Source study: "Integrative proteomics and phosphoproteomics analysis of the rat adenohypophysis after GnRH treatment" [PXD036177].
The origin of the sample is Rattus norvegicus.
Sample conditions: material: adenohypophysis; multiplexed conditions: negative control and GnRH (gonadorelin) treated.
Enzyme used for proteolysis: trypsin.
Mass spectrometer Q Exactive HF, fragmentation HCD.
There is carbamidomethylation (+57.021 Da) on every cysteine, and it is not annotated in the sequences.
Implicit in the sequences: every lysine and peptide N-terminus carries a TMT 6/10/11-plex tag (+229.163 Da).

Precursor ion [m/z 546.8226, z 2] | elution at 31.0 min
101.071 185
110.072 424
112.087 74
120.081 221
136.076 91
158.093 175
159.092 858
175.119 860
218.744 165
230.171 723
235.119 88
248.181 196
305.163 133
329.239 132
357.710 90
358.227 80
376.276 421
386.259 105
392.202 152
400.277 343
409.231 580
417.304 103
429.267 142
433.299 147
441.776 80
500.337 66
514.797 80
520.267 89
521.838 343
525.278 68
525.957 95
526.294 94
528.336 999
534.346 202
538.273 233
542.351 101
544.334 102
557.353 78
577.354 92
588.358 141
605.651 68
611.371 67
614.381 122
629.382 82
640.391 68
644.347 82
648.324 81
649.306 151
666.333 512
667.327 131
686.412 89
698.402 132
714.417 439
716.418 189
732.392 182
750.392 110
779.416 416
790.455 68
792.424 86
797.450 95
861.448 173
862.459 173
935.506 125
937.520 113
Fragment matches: {"y1": 175.119, "y6": 750.392, "b3": 577.354, "b5": 790.455, "y1-NH3": 158.093, "y6-H2O": 732.392, "immonium Q": 101.071, "immonium R-NH3": 112.087, "immonium F": 120.081, "whole tag": 230.171}
Peptide call: ISFVNQR - fairly high
Formula: C46[13C]4H82N13[15N]O13
Calculated monoisotopic mass: 1091.6290 Da
Matched intensity: 21%
Bonds covered: 4 of 6
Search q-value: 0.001
Protein's organism: Rattus norvegicus
Probably mixed in: VAQWM(ox)IQEPHR [z=3] - b2 400.277, y3 409.231, b3 528.336, y4 538.273, y5 666.333, b4 714.417, y6 779.416, b5 861.448